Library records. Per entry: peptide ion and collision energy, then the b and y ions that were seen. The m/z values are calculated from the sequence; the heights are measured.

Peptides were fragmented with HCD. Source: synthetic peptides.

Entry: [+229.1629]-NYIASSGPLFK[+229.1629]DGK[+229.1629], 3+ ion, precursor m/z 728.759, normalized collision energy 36
344.213 500 b1
376.276 154 y1
433.297 999 y2
453.295 115 y4++
507.276 615 b2
526.829 154 y5++
548.324 307 y3
620.361 500 b3
631.897 192 y7++
660.408 192 y8++
691.398 384 b4
703.924 154 y9++
747.440 230 y10++
778.430 154 b5
782.959 384 y11++
818.977 115 b11++
839.501 192 y12++
865.462 115 b6
876.490 346 b12++
921.032 115 y13++
922.483 269 b7
1052.651 115 y5
1132.620 154 b9
1165.734 77 y6
1262.787 77 y7
1279.688 38 b10
1319.809 77 y8
1406.841 38 y9
1493.873 38 y10
1564.910 77 y11

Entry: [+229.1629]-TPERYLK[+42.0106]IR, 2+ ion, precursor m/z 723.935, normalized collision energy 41
175.119 999 y1
288.203 130 y2
331.218 629 b1
357.211 90 b4++
438.742 20 b5++
445.782 90 y6++
458.309 110 y3
495.285 20 b6++
557.313 120 b3
558.830 140 y8++
571.393 110 y4
580.337 130 b7++
636.879 50 b8++
713.414 40 b4
734.456 200 y5
876.478 20 b5
890.557 30 y6
989.562 190 b6
1116.652 70 y8
1159.667 50 b7

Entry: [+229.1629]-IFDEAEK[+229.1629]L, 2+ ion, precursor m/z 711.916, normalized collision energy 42
343.254 999 b1
489.360 410 y2
490.323 160 b2
605.350 729 b3
618.402 160 y3
646.369 40 b7++
689.440 200 y4
734.392 310 b4
805.429 190 b5
818.482 200 y5
933.509 110 y6
934.472 200 b6
1080.578 180 y7

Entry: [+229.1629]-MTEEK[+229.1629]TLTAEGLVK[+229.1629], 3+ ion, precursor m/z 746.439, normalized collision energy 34
361.211 300 b1
376.276 999 y1
462.258 100 b2
475.344 470 y2
539.304 240 b5++
588.428 120 y3
589.828 519 b6++
591.301 190 b3
645.450 589 y4
646.370 649 b7++
696.894 609 b8++
720.344 160 b4
732.413 599 b9++
759.487 180 y10++
774.492 300 y5
796.934 549 b10++
824.008 130 y11++
825.445 470 b11++
845.529 270 y6
881.987 310 b12++
888.530 70 y12++
931.521 210 b13++
939.053 200 y13++
946.577 290 y7
1059.661 80 y8
1160.709 80 y9
1291.733 30 b7

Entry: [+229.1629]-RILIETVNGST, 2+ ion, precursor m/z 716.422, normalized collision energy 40
120.066 360 y1
207.098 180 y2
264.119 10 y3
378.162 20 y4
386.271 280 b1
427.787 999 b5++
478.311 899 b6++
499.355 80 b2
527.845 270 b7++
584.866 430 b8++
612.439 150 b3
613.377 140 b9++
656.893 20 b10++
725.523 110 b4
854.566 320 b5
955.614 240 b6
1054.682 60 b7
1168.725 60 b8
1225.747 20 b9

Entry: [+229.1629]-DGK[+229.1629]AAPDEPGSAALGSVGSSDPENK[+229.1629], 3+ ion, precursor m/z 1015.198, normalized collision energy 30
345.197 490 b1
358.711 60 y4++
376.276 100 y1
380.242 20 b3++
415.760 30 b4++
451.279 110 b5++
490.319 110 y2
499.805 10 b6++
531.767 20 y8++
557.319 639 b7++
581.301 20 y9++
619.361 20 y3
621.840 300 b8++
670.367 50 b9++
698.877 40 b10++
716.414 999 y4
742.393 170 b11++
745.388 10 y13++
759.477 20 b3
777.912 340 b12++
813.430 739 b13++
830.514 30 b4
831.441 70 y5
869.972 350 b14++
898.483 220 b15++
901.551 110 b5
918.473 110 y6
941.999 180 b16++
991.533 100 b17++
1005.505 110 y7
1020.044 60 b18++
1062.526 400 y8
1072.021 10 y20++
1107.076 20 b20++
1113.630 110 b7
1161.595 80 y9
1164.590 160 b21++
1242.673 110 b8
1248.627 70 y10
1305.648 200 y11
1350.198 80 y24++
1418.732 50 y12
1489.770 30 y13
1560.807 20 y14
1625.854 10 b13

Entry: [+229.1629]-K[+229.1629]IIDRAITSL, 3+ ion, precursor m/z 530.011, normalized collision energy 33
132.102 373 y1
219.134 693 y2
294.218 559 b1++
320.182 146 y3
350.760 426 b2++
407.302 226 b3++
464.815 999 b4++
542.866 120 b5++
578.384 67 b6++
634.926 173 b7++
660.404 413 y6
685.450 213 b8++
728.966 186 b9++
775.431 93 y7
888.515 133 y8
1001.599 146 y9

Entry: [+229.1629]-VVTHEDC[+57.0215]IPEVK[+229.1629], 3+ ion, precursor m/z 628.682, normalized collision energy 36
329.239 30 b1
333.710 160 b4++
351.223 130 y4++
376.276 210 y1
398.232 180 b5++
428.307 60 b2
455.745 819 b6++
475.344 260 y2
529.355 160 b3
535.761 450 b7++
604.387 140 y3
666.414 100 b4
701.440 999 y4
795.456 40 b5
814.524 40 y5
910.483 70 b6
1070.514 50 b7

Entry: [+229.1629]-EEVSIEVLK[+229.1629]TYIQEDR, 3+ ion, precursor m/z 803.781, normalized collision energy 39
175.119 999 y1
290.146 360 y2
359.213 390 b1
419.188 50 y3
488.255 729 b2
547.247 130 y4
587.324 430 b3
641.354 40 y8++
660.331 60 y5
674.356 609 b4
697.896 90 y9++
743.450 170 b9++
747.430 100 y10++
787.440 300 b5
793.974 90 b10++
811.951 50 y11++
823.394 110 y6
875.506 80 b11++
912.009 70 y13++
916.482 619 b6
924.442 250 y7
932.048 60 b12++
961.543 70 y14++
996.077 50 b13++
1015.551 280 b7
1026.065 70 y15++
1060.598 40 b14++
1118.112 130 b15++
1128.635 230 b8
1281.700 120 y8
1394.784 110 y9
1493.853 70 y10
1622.895 40 y11